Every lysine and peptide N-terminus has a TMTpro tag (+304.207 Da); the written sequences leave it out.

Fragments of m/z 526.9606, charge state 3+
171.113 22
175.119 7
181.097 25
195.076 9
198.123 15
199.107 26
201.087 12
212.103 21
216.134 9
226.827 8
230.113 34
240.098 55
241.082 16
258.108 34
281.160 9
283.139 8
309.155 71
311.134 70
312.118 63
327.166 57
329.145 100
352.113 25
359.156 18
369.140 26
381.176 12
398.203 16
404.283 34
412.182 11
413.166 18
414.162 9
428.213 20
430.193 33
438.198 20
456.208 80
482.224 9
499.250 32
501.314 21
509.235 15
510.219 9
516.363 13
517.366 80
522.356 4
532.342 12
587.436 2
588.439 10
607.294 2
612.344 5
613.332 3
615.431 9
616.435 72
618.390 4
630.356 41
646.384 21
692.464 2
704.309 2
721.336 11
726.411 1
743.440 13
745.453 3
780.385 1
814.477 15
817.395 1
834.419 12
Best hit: LNNVLNNNFGR 0.90
Molecular formula: C62[13C]7H112N20[15N]2O20; Intensity explained: 5%; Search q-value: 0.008; Protein's organism: Bdellovibrio bacteriovorus; Precursor neutral mass: 1577.860 Da; Order not shown by the fragments: L1-N2, N7-G10
Identified fragments: 175.12 y1 | 532.34 b2 | 607.29 y5 | 618.39 a3 | 646.38 b3 | 704.31 y6-NH3 | 721.34 y6 | 745.45 b4 | 817.40 y7-NH3 | 834.42 y7

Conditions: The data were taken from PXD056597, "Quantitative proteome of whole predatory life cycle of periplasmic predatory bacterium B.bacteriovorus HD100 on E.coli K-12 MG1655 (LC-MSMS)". The sample analysed here came from Bdellovibrio bacteriovorus HD100. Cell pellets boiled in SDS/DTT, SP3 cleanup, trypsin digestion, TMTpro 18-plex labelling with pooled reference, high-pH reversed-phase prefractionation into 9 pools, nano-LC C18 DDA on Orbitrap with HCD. Cleaved with trypsin. Instrument used: Orbitrap Fusion Lumos.